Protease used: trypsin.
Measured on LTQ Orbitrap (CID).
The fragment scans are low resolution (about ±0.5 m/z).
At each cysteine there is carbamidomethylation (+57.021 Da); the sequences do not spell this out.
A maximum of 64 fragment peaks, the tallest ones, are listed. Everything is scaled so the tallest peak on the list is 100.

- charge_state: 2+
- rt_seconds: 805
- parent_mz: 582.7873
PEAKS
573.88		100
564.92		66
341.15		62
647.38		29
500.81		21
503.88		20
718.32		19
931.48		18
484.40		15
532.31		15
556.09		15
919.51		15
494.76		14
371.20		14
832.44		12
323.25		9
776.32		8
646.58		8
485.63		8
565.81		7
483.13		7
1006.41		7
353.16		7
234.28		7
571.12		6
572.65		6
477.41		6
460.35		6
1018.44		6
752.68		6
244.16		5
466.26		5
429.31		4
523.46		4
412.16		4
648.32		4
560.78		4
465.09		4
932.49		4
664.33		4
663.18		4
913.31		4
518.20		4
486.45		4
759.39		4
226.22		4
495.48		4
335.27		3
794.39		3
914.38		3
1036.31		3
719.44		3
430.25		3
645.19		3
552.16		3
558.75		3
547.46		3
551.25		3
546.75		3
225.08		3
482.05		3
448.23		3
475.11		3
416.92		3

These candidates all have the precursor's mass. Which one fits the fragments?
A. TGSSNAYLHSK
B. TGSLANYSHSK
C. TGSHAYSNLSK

A.

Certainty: secure
What each peak is: y2 (234.28), y3 (371.20), y4 (484.40), y9-H2O(2+) (494.76), b10-H2O(2+) (500.81), y9(2+) (503.88), b6 (518.20), y10(2+) (532.31), precursor-H2O(2+) (573.88), y5 (647.38), y5 isotope (648.32), b7-NH3 (664.33), y6 (718.32), y6 isotope (719.44), b8-H2O (776.32), b8 (794.39), y7 (832.44), y8 (919.51), b9 (931.48), b9 isotope (932.49), b10 (1018.44)